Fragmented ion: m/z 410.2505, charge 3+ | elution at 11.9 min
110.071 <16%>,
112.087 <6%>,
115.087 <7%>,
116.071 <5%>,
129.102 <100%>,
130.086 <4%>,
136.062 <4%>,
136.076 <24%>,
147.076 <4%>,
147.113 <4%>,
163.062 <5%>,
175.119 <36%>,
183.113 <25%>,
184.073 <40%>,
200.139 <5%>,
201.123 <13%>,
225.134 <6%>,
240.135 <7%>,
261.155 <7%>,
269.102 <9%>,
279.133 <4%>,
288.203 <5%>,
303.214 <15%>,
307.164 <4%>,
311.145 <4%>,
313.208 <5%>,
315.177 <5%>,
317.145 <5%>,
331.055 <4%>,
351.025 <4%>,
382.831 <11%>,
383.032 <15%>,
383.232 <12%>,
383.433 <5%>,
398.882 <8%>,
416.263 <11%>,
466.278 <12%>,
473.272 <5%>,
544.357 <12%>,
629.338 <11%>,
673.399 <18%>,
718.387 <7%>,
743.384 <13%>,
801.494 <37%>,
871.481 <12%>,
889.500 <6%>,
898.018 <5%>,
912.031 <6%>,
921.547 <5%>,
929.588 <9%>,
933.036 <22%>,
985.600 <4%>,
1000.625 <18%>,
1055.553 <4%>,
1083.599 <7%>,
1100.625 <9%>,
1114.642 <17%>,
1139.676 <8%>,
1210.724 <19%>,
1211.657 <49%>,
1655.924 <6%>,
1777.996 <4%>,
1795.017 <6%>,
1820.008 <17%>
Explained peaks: y1 +R (175.119) | y2 +L (288.203) | y3 +Q (416.263) | y4 +K (544.357) | y5 +E (673.399) | y6 +K (801.494) | y7 +K (929.588) | y8 +A (1000.625) | a2 (201.123) | imm. R-NH3 (112.087)
Matches:
* EVAKKEKQLR - firm, 99%
Mods: none; Molecular formula: C53H97N17O16; Precursor error: -0.2 ppm; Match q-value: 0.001; Taxon: Homo sapiens; Neutral mass: 1227.730 Da; Order not fixed by the main ion series: E1-V2
Probably mixed in: ETKKNYYKR (3+), giving y2 (303.214) | y3 (466.278) | y4 (629.338) | y5 (743.384) | y6 (871.481) | b8 (1055.553) | y8 (1100.625)

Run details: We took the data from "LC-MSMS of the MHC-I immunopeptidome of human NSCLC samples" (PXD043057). Taxon: Homo sapiens. The sample: material: lung tumor tissue; clinical group: non-small cell lung carcinoma; extract: MHC class I immunoprecipitation (W6/32), eluted peptides. The spectra come from peptides that were not subjected to protease digestion. The spectra were recorded on orbitrap.